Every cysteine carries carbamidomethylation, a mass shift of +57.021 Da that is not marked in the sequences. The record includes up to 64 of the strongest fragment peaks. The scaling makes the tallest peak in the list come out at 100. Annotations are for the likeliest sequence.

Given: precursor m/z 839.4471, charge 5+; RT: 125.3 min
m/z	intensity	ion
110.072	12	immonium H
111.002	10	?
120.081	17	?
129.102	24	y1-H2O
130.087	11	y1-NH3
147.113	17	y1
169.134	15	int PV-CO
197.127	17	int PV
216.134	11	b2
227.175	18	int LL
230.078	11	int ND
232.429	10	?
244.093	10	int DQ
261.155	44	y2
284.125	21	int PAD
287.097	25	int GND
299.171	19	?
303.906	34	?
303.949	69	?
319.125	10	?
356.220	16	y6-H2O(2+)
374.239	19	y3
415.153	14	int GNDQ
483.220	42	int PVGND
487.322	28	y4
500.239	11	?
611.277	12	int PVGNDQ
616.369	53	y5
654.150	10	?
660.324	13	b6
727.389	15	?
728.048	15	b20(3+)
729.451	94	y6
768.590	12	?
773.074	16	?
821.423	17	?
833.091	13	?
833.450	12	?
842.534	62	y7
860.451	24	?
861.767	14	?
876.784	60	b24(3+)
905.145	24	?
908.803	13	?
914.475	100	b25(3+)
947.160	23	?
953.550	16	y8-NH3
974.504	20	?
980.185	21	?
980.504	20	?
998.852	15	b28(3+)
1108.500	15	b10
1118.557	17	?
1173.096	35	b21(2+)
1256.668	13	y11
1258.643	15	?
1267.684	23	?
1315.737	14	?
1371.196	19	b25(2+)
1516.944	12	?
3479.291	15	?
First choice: SKESDIMTTN(deam)GVIHVVDKLLYPADIPVGNDQLLELLNK
Estimated confidence: fair
Neutral mass: 4192.199 Da

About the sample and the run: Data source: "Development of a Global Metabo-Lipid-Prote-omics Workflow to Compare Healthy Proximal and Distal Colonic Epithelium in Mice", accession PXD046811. Derived from Mus musculus. Sample details: genotype: wild type; health: healthy. The proteins had been digested by trypsin. Spectra from Q Exactive HF-X, fragmentation method HCD.